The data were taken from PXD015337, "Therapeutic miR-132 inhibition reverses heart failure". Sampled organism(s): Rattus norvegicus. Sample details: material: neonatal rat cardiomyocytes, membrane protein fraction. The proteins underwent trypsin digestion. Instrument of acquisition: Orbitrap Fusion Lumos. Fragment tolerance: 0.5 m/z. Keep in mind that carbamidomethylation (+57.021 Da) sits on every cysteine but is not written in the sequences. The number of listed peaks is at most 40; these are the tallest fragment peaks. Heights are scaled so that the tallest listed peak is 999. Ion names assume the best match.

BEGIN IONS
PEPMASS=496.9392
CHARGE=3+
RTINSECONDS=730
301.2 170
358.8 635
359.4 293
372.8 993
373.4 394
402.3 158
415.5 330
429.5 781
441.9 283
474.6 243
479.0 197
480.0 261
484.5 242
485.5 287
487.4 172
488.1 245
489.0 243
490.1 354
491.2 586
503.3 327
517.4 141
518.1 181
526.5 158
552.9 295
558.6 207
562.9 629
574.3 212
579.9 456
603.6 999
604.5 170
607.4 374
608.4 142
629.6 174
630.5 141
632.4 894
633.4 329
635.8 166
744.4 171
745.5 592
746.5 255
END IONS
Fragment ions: y4 402.3, y5 503.3, y6 632.4, y7 745.5, y7++ 373.4, y8++ 441.9, y11++ 574.3, b6 607.4, b7 744.4, b7++ 372.8, b8++ 429.5, b11++ 579.9, b12++ or y12-H2O++ 629.6, precursor-H2O+++ 491.2, b6 isotope 608.4, y6 isotope 633.4, y7 isotope 746.5
Peptide matches:
  GRQPPAHLETAVGR, 99%
PTMs: none
Error: +0.0 ppm
Bonds covered: 7 of 13
Protein: Small ribosomal subunit protein mS31 (Mrps31, B0BN56)
Residues: 113-126
Neutral mass: 1487.796 Da
Residues the ladder does not order: G1-Q3, P4-A6, V12-R14